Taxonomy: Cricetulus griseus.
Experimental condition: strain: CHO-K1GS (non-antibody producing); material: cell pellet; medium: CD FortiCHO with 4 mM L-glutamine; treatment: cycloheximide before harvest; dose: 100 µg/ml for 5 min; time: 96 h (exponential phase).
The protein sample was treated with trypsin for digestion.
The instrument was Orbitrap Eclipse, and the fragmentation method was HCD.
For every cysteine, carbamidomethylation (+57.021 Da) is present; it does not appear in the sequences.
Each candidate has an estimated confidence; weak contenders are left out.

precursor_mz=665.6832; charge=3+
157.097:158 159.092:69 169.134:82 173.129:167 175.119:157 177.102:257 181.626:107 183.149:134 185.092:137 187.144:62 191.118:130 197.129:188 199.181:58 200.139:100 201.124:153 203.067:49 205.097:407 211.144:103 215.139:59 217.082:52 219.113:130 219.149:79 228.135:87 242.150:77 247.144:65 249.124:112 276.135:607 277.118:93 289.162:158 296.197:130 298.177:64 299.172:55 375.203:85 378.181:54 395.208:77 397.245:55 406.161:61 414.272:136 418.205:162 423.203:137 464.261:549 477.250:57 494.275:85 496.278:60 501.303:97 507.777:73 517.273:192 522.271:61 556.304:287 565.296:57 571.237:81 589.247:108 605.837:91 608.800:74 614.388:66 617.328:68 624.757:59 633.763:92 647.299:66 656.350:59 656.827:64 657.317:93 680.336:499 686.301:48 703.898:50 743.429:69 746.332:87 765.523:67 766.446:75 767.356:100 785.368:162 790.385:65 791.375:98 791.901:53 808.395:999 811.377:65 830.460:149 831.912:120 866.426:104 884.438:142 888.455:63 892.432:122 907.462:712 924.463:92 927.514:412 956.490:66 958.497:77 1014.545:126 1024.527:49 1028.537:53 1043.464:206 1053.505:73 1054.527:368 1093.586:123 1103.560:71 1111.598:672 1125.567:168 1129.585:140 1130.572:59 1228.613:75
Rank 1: GVDSETPVVPSPSEISPGLK
How sure: confident
Explained intensity: 29%
Backbone bonds with an ion: 12 of 19
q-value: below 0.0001
From protein: Nucleolar protein 1 (Nop2, G3GUM9)
Taxon: Cricetulus griseus
Neutral mass: 1994.028 Da
Residues whose order the peaks leave open: G1-V2, D3-T6, P17-K20
Fragment assignments: 414.27: y4; 501.30: y5; 614.39: y6; 743.43: y7; 830.46: y8; 927.51: y9; 464.26: y9++; 1014.55: y10; 507.78: y10++; 1111.60: y11; 556.30: y11++; 605.84: y12++; 703.90: y14++; 157.10: b2; 589.25: b6; 686.30: b7; 785.37: b8; 884.44: b9; 397.25: y4-NH3; 242.15: y5-H2O++; 1093.59: y11-H2O; 571.24: b6-H2O; 767.36: b8-H2O; 866.43: b9-H2O; 296.20: PVV internal; 298.18: TPV internal